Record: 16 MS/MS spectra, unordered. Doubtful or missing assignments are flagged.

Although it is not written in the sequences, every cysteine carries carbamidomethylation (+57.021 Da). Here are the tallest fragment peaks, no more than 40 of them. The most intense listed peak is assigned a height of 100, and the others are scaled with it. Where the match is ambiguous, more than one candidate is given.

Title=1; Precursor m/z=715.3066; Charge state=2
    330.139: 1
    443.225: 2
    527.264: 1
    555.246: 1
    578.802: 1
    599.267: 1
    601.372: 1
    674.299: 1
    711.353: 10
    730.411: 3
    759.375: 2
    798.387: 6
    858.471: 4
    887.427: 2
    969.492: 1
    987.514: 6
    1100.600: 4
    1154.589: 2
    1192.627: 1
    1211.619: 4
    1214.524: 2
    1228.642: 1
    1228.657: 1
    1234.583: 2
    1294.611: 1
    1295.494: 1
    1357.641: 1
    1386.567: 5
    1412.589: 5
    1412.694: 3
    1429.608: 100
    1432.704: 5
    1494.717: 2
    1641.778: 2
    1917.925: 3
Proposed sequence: NTPEYEELCPR and a sodium ion in place of a proton (+21.982 Da), position not fixed by the fragments (40%)
Interpreted peaks:
y9 1214.524
p 1429.608

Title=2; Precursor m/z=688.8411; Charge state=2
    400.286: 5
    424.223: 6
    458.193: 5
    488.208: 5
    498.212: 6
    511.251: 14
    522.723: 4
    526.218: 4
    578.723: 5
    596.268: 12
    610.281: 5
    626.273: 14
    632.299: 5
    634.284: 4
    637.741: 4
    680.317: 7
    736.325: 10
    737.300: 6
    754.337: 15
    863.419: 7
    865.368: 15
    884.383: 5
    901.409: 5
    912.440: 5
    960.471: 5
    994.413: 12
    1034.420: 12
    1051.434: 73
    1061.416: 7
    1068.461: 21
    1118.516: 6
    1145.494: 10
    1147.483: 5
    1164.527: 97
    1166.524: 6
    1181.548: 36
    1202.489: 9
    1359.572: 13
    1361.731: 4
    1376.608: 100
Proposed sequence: no confident match

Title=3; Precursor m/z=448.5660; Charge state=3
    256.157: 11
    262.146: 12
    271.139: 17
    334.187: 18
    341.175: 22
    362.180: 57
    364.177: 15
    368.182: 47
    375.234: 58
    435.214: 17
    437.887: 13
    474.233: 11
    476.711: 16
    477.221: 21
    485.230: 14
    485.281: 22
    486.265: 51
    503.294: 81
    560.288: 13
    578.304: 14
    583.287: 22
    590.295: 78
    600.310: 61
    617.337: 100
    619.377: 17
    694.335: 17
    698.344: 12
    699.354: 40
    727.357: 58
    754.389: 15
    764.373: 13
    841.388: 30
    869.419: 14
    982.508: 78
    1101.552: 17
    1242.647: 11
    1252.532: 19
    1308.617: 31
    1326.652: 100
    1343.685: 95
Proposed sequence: (-18.01)-ELHLDHNQISR (75%)
Interpreted peaks:
y2 262.146
y3 375.234
y4 503.294
y5 617.337
y6 754.389
y7 869.419
y7++ 435.214
y8 982.508
y9++ 560.288
b3 362.180
b5 590.295
b6 727.357
b6++ 364.177
b7 841.388
b8++ 485.230
y4-H2O 485.281
y4-NH3 486.265
y5-NH3 600.310
y9-H2O 1101.552
b8-NH3++ 476.711
a3 334.187
a6 699.354
p 1343.685

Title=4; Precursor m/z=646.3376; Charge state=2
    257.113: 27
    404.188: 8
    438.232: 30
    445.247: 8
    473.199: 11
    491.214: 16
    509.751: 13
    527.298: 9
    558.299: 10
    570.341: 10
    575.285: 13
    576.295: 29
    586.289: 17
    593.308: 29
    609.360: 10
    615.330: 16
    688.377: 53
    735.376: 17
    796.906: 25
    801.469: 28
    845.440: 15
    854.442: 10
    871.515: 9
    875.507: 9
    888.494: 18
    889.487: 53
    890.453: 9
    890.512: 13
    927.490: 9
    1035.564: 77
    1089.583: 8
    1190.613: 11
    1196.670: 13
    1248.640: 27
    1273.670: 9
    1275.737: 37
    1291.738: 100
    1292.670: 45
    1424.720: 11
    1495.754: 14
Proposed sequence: (+26.02)-TEFSIIHYAGK (65%)
Interpreted peaks:
y4 438.232
y6 688.377
y7 801.469
y8 888.494
y9 1035.564
b2 257.113
b4 491.214
b7 854.442
b4-H2O 473.199
b5-H2O 586.289
internal-IIHY 527.298

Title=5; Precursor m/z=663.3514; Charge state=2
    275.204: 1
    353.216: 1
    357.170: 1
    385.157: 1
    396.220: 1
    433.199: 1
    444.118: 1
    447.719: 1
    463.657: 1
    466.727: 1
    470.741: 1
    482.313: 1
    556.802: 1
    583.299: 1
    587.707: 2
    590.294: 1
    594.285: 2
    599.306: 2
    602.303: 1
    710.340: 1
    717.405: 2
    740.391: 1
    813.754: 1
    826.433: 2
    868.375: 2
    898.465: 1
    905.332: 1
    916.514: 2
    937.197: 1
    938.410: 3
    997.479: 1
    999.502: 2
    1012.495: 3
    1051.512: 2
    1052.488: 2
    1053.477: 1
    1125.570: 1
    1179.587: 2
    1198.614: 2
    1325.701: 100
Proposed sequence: SLLDASEEAIKK, carrying a sodium ion in place of a proton (+21.982 Da) at an undetermined site (40%)
Interpreted peaks:
y2 275.204
y7 826.433
y9 1012.495
y10 1125.570
b9 938.410
b10 1051.512
b11 1179.587
b11++ 590.294
p 1325.701

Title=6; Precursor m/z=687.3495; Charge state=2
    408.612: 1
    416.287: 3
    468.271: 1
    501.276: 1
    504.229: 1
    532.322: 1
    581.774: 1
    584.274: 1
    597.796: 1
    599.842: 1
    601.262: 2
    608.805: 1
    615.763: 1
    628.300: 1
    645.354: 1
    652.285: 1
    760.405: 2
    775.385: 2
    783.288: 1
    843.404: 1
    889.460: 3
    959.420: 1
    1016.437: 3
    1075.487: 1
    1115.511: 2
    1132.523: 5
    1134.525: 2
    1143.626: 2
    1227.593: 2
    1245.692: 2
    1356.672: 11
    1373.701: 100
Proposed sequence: KIDENENN(+0.98)GVLK (60%) / KIDENEN(+0.98)NGVLK (5%)
The peaks do not settle the modification site.
Interpreted peaks (top candidate):
y4 416.287
y6 645.354
y10 1132.523
b11 1227.593

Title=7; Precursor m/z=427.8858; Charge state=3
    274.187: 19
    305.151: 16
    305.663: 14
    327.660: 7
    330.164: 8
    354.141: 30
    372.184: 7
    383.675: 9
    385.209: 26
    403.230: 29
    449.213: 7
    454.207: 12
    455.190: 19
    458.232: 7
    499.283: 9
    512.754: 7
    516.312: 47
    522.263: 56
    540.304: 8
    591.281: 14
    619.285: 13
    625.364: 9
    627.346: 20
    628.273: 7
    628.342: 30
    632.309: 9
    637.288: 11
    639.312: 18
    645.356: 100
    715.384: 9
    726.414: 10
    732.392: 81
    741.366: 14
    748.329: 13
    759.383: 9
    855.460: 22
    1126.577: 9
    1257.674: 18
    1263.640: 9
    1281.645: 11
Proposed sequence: PPAQQDEIIDR (85%)
Molecular formula: C54H88N16O20
Error: -0.4 ppm
Termini: one end was not made by the enzyme
Interpreted peaks:
y3 403.230
y4 516.312
y5 645.356
b5 522.263
b6 637.288
y4-NH3 499.283
y5-H2O 627.346
y5-NH3 628.342
y6-NH3++ 372.184
b6-H2O 619.285
b7-H2O 748.329
p 1281.645

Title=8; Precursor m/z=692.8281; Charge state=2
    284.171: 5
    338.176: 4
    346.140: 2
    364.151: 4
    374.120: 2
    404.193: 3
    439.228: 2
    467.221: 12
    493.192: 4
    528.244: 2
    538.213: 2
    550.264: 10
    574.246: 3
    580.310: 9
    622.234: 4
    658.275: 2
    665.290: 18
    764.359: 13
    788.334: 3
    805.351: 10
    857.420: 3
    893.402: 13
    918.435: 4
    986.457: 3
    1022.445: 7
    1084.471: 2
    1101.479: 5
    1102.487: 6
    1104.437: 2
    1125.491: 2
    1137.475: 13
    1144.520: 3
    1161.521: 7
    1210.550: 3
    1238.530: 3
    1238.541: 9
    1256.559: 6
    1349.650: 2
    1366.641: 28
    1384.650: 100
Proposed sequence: QLNE(-18.01)INYEDHK (55%)
Interpreted peaks:
y2 284.171
y4 528.244
y6 805.351
y7 918.435
b4 467.221
b5 580.310
b7 857.420
b8 986.457
b9 1101.479
b10 1238.541
y6-NH3 788.334
y9-H2O 1125.491
b3-H2O 338.176
b9-NH3 1084.471
a4 439.228
a10 1210.550
p 1384.650
b9 M+1 1102.487

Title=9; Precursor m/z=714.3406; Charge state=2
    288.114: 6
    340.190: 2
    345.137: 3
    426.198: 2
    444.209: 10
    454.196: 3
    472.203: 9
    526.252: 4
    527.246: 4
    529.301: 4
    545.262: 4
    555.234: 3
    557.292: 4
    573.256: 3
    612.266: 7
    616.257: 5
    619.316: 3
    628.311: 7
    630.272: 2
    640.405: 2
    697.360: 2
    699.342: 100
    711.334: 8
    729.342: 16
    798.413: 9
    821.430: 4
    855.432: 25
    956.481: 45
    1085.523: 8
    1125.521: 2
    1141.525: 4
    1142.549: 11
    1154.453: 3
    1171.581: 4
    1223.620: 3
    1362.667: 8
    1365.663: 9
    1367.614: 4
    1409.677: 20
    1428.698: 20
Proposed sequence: GDIGETGVP(+15.99)GAEGPR (55%) / GDIGETGVPGAEGP(+15.99)R (20%)
The peaks do not settle the modification site.
Interpreted peaks (top candidate):
y7 699.342
y8 798.413
y9 855.432
y10 956.481
y11 1085.523
y12 1142.549
y13++ 628.311
b5 472.203
b6 573.256
b7 630.272
b8 729.342
y12-NH3 1125.521
y13-H2O++ 619.316
b5-H2O 454.196
b6-H2O 555.234
b7-H2O 612.266
b8-H2O 711.334
a5 444.209

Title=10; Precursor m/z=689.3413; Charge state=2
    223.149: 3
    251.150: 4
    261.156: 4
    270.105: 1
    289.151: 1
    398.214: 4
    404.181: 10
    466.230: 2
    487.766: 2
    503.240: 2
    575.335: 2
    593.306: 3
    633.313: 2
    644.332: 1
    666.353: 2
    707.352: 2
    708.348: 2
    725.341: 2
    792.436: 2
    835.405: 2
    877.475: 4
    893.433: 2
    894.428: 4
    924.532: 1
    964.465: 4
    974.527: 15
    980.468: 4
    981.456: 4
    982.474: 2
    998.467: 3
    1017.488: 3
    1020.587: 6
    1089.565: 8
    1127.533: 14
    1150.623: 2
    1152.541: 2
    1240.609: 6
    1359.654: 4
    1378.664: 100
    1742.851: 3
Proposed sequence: HLFSWNPSYAR (99%)
Molecular formula: C65H88N18O16
Error: +4.0 ppm
Termini: one end was not made by the enzyme
Interpreted peaks:
y5 593.306
y6 707.352
y7 893.433
y8 980.468
y9 1127.533
y10 1240.609
b2 251.150
b3 398.214

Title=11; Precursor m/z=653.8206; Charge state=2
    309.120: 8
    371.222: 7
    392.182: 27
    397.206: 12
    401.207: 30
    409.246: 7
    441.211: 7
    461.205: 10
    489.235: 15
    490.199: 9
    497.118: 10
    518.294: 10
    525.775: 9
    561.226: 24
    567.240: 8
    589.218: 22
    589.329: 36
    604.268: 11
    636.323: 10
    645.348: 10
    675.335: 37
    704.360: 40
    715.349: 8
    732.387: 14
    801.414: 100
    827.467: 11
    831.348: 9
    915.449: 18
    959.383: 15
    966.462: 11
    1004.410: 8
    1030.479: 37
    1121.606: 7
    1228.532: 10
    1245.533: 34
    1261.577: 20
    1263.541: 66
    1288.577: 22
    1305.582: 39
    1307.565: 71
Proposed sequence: YLDNPN(+0.98)ALTER (90%)
Molecular formula: C56H87N15O21
Error: +5.0 ppm
Interpreted peaks:
y4 518.294
y5 589.329
y6 704.360
y7 801.414
y7++ 401.207
y8 915.449
y9 1030.479
b3 392.182
internal-PN(+0.98)AL 397.206

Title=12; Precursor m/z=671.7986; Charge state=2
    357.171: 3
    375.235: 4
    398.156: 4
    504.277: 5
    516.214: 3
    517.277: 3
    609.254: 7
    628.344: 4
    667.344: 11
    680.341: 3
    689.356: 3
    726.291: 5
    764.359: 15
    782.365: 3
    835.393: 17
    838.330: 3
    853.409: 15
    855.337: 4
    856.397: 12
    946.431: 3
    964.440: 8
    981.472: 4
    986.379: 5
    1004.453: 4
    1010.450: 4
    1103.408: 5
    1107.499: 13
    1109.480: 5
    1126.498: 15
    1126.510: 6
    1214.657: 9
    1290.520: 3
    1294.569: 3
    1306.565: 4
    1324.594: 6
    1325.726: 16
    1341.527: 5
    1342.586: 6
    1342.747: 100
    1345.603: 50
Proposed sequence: not identified

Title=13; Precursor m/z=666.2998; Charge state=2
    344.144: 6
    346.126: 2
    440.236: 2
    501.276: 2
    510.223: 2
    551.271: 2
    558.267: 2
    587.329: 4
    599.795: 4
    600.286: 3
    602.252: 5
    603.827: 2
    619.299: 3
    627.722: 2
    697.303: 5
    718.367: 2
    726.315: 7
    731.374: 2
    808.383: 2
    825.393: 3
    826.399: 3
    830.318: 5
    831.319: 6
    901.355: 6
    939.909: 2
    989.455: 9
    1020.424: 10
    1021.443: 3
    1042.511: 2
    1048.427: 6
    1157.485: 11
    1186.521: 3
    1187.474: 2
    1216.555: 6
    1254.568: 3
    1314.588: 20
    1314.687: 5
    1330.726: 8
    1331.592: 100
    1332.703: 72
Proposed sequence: DDLYVSDAFHK with a sodium ion in place of a proton (+21.982 Da) (unlocalised) (40%)
Interpreted peaks:
y6 726.315
y7 825.393
y9++ 551.271
y10 1216.555
b3 344.144
b7 830.318
b8 901.355
b9 1048.427
a9 1020.424
p 1331.592

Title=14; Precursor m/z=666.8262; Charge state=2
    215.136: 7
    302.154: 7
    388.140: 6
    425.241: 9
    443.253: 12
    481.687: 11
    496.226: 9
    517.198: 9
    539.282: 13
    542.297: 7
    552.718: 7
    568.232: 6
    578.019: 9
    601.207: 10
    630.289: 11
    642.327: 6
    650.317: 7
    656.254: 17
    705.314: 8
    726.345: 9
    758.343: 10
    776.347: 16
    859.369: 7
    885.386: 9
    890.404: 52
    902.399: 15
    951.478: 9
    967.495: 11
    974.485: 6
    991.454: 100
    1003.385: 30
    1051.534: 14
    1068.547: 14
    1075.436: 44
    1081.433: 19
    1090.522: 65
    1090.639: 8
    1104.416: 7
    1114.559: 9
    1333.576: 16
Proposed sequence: no peptide assigned

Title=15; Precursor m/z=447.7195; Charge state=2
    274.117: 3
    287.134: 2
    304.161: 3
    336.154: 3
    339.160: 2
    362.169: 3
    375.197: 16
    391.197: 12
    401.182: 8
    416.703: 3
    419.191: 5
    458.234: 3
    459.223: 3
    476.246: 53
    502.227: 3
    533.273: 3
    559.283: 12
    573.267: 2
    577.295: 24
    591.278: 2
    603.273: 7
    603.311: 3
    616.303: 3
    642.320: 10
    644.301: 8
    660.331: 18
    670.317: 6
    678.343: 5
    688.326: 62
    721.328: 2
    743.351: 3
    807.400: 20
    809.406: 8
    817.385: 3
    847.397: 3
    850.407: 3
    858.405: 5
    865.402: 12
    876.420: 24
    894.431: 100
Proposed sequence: unassigned

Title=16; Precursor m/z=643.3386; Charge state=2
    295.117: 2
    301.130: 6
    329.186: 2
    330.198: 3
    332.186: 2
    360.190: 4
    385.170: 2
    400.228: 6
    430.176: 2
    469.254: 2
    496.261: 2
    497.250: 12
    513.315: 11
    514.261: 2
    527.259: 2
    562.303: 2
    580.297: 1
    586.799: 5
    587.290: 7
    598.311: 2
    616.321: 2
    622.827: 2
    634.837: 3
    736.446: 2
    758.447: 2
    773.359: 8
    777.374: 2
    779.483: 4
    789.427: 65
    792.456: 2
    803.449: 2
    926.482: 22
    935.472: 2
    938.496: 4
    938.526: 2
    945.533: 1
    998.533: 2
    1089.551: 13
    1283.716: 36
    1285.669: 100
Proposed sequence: (+26.02)-LGYHFELAGPR (40%)
Interpreted peaks:
y4 400.228
y5 513.315
y7 789.427
y8 926.482
y9 1089.551
b3 360.190
b4 497.250
b6 773.359
a4 469.254
p 1285.669
internal-YH 301.130
internal-HFEL 527.259

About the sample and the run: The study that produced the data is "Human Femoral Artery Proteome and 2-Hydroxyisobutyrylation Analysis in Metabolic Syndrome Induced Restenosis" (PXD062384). Sample organism: Homo sapiens. The digestion used trypsin. Recorded on timsTOF Pro. The peak lists were processed by MaxQuant, which moves fragments of known charge to their 1+ m/z.